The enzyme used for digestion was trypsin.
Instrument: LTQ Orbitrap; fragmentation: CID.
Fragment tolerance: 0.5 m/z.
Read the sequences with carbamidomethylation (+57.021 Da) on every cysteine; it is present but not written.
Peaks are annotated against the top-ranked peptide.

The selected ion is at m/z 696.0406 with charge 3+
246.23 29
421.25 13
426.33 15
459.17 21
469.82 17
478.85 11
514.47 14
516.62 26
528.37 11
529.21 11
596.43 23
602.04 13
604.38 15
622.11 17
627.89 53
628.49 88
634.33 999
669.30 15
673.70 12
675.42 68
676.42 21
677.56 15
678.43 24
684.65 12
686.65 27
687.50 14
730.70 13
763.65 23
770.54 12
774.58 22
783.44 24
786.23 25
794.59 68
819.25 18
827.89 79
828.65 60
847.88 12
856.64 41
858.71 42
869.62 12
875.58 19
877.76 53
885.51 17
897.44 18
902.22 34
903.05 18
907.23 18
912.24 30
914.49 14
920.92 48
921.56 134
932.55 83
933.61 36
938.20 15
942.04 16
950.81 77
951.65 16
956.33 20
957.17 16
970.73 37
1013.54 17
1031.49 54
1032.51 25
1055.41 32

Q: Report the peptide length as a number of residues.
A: 20 residues long.

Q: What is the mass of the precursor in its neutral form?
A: First m/z − 1.00728, then × 3: 2085.100 Da.

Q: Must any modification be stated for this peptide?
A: Nope.

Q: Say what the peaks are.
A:
y2 +VK	246.23
y6	675.42
y7 +V	774.58
y9 +GT	932.55
y10 +V	1031.49
y10²⁺	516.62
y15²⁺	794.59
y16²⁺ +K	858.71
y17²⁺ +S	902.22
y18²⁺ +P	950.81
y18³⁺	634.33
b10	1055.41
b17²⁺	856.64
b18²⁺ +E	920.92
b19²⁺ +V	970.73
y6 iso1	676.42
y9 iso1	933.61
y10 iso1	1032.51

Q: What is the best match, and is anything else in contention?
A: ADPSKELNTVVGTVGKDEVK
ID confidence: 0.99
Next best: n/a

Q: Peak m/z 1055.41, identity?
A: The signal at m/z 1055.41 corresponds to b10, namely the first 10 residues (ADPSKELNTV), charge 1+.